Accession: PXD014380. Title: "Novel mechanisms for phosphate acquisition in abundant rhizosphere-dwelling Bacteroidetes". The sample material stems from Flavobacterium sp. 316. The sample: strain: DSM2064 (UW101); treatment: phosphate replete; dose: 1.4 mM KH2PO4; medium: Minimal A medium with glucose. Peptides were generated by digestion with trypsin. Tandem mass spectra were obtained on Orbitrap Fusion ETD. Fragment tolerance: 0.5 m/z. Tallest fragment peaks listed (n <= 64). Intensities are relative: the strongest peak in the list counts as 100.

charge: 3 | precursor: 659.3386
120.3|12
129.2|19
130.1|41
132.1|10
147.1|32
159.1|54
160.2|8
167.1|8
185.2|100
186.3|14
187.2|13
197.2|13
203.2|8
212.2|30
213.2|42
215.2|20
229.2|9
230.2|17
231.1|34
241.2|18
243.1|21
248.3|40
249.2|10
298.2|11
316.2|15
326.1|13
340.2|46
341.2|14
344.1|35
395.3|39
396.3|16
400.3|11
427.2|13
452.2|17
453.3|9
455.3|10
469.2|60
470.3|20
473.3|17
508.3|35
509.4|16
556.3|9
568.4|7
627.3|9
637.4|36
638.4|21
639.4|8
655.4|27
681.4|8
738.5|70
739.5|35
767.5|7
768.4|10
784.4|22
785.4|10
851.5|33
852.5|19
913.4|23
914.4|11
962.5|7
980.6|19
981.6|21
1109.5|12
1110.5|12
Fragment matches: none
Best hit: unassigned
Neutral mass: 1974.994 Da